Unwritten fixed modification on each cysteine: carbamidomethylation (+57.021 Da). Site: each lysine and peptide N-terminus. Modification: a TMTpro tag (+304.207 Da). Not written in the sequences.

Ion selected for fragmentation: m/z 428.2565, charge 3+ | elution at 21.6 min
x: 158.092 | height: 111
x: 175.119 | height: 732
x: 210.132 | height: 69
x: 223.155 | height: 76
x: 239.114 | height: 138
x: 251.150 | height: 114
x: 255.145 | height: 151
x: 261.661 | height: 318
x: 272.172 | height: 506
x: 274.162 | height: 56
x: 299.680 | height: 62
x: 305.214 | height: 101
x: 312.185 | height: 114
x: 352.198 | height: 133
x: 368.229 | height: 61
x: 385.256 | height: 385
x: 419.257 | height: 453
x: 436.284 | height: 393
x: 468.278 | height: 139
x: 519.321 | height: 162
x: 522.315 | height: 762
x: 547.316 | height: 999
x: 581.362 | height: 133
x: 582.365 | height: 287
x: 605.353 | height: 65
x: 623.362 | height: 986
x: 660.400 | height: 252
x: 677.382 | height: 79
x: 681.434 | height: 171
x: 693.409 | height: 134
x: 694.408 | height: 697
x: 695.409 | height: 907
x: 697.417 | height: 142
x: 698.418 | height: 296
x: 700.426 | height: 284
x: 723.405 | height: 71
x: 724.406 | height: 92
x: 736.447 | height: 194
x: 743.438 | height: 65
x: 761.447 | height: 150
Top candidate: NQLTHLPR (firm)
Mods: only the fixed ones; Elemental formula: C50[13C]7H96N16[15N]2O15; Monoisotopic mass: 1281.7478 Da; Error: -0.1 ppm; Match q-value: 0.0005; Observed mass: 1281.748 Da
Assignments: 175.119 y1, 272.172 y2, 385.256 y3, 522.315 y4, 261.661 y4²⁺, 623.362 y5, 312.185 y5²⁺, 736.447 y6, 419.257 b1, 547.316 b2, 660.400 b3, 761.447 b4, 158.092 y1-NH3, 255.145 y2-NH3, 368.229 y3-NH3, 605.353 y5-H2O, 743.438 b4-H2O, 519.321 a2, 223.155 int(HL-CO), 239.114 int(TH), 251.150 int(HL), 352.198 int(LTH), 305.214 intact tag

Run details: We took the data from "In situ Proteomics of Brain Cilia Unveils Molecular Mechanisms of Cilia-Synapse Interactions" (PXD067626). Sample source (organism): Mus musculus. enzyme=trypsin. The peptide ions were fragmented by HCD.